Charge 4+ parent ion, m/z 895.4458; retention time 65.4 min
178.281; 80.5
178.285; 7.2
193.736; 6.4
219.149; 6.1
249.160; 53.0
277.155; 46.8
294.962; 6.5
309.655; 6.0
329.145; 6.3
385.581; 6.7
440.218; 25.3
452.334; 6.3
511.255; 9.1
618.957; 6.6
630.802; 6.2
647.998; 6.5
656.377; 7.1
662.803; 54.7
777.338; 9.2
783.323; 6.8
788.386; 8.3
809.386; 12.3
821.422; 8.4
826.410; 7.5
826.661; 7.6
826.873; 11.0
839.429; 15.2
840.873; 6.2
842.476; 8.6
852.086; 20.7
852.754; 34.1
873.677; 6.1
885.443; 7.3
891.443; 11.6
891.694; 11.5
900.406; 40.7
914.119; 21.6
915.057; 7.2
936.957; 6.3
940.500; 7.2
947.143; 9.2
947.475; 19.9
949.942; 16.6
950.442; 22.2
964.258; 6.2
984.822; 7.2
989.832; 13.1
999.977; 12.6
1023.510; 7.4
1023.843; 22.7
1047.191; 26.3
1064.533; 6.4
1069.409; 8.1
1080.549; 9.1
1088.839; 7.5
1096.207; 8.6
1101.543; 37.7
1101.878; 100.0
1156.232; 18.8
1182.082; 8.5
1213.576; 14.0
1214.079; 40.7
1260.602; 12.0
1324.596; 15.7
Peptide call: IYYATQVSVKPPSFVVFVNDPELM[+15.9949]HFSYER
Estimated probability: 0.90
Mods: oxidation on M24; Elemental formula: C168H244N38O47S; Matched intensity: 63%; Backbone bonds with an ion: 14 of 29; Taxon: Bacillus subtilis
Assigned peaks: 1101.878 y28+++ 13C | 662.803 y10++ | 249.160 a2 | 277.155 b2 | 900.406 y14++ | 1101.543 y28+++ | 1047.191 y27+++ | 440.218 b3 | 1023.843 y26+++ 13C | 950.442 y15++ 13C | 914.119 y23+++ | 852.086 y21+++ | 947.475 y24+++ 13C | 949.942 y15++ | 1324.596 y10 | 839.429 b7 | 1213.576 y20++ | 989.832 y25+++ | 809.386 y20+++ | 1260.602 y10-CH4SO | 826.873 y13++ | 777.338 y12++ | 947.143 y24+++ | 511.255 b4 | 821.422 b7-H2O | 826.661 y28++++ 13C | 826.410 y28++++ | 1023.510 y26+++ | 329.145 y7+++ | 630.802 y10-CH4SO++

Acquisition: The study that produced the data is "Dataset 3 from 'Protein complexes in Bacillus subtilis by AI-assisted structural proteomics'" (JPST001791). Source species: Bacillus subtilis subsp. subtilis str. 168. Experimental condition: strain: 168; material: cells, soluble proteome; treatment: in-cell crosslinking with DSSO; extract: crosslinked peptides enriched by cation exchange and size exclusion chromatography. Protein digestion was performed with trypsin. Data acquired on Orbitrap Fusion Lumos.